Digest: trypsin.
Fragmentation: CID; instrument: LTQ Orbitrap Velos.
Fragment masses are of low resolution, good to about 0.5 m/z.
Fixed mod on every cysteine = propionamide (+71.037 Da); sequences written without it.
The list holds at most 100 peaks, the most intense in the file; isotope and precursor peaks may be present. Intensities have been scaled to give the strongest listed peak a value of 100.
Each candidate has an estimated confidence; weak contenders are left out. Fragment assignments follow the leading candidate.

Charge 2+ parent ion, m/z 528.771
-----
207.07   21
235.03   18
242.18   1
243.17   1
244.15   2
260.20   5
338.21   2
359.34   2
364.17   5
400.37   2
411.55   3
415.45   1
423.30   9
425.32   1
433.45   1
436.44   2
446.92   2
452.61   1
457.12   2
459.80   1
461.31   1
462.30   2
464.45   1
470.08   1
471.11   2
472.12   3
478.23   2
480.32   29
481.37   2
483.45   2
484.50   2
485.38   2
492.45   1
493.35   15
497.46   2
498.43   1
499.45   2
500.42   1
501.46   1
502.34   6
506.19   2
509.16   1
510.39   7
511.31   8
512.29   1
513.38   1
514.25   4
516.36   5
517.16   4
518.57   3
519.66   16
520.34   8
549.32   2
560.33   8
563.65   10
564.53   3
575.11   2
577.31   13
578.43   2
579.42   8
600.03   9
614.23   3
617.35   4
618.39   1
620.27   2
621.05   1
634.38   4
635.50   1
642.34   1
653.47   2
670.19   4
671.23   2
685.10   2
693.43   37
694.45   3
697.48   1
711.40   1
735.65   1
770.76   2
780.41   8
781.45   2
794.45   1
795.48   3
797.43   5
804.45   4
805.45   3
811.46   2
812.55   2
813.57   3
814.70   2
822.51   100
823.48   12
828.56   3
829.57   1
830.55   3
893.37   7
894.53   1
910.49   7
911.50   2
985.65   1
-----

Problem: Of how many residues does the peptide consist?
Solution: 9 residues in total.

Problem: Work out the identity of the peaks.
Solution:
- 260.20: y2
- 423.30: y3
- 480.32: y4
- 579.42: y5
- 693.43: y6
- 822.51: y7
- 493.35: y8^2+
- 235.03: b2
- 364.17: b3
- 478.23: b4
- 577.31: b5
- 634.38: b6
- 797.43: b7
- 910.49: b8
- 462.30: y4-H2O
- 804.45: y7-H2O
- 560.33: b5-NH3
- 617.35: b6-NH3
- 780.41: b7-NH3
- 893.37: b8-NH3
- 207.07: a2
- 549.32: a5
- 519.66: p-H2O^2+
- 481.37: y4 isotope
- 578.43: b5 isotope
- 618.39: b6-NH3 isotope
- 635.50: b6 isotope
- 694.45: y6 isotope
- 781.45: b7-NH3 isotope
- 823.48: y7 isotope
- 894.53: b8-NH3 isotope
- 911.50: b8 isotope

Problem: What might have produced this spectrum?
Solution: AYENVGYIK
Certainty: secure, 99%

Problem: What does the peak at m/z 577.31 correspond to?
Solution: The m/z 577.31 peak is b5, meaning the first 5 residues (AYENV), charge 1+.

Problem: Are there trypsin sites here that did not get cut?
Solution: It has none.